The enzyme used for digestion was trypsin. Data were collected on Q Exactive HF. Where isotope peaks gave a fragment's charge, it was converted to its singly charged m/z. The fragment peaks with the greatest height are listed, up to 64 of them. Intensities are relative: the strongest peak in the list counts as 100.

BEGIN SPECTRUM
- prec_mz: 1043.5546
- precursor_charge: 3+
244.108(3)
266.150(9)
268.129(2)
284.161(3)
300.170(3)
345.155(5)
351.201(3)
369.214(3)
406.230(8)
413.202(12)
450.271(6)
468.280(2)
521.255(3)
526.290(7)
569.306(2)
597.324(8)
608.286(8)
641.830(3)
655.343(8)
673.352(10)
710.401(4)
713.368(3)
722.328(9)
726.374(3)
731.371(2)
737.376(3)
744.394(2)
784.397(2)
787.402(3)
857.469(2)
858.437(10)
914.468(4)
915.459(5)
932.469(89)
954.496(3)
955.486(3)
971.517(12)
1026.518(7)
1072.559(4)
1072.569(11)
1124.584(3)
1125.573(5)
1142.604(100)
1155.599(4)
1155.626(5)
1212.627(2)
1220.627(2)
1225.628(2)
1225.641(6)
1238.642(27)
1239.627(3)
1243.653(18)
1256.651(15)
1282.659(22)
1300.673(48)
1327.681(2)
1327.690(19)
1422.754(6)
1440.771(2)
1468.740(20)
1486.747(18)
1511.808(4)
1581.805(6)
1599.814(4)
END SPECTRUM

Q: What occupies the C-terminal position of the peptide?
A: Lysine (K).

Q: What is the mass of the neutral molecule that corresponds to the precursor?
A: 3127.642 Da, where the mass equals 3 times (m/z − 1.00728).

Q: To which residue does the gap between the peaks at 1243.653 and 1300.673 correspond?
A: The gap equals 57.020 and corresponds to glycine (G), which has a residue mass of 57.021.

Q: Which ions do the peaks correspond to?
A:
1142.604	y11
932.469	y9
1300.673	y13
1282.659	y13-H2O
1468.740	y14-H2O
1243.653	y12
1486.747	y14
413.202	int. PSVE
971.517	b9
673.352	int. PSVELF
722.328	y7
266.150	int. PSV-H2O
406.230	y4
608.286	y6
597.324	b6
526.290	int. PSVEL
450.271	b5-H2O
1581.805	y15-H2O
1225.641	y12-H2O
1155.626	b11
1125.573	y11-NH3
345.155	int. WGT
914.468	y9-H2O
1599.814	y15
1511.808	b15-H2O
710.401	b7
521.255	y5
1124.584	y11-H2O
641.830	y13-H2O^2
244.108	int. WG
954.496	b9-NH3
351.201	b4-H2O
284.161	int. PSV
369.214	b4
300.170	int. LW
468.280	b5
857.469	b8
1440.771	b14-H2O

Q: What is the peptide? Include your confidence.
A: {"ALPSVELFNALTTTALWGTPLPLNSDGTTK": "99%"}

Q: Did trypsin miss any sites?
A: Missed cleavages: none.

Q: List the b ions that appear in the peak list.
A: b4, b5, b6, b7, b8, b9 and b11.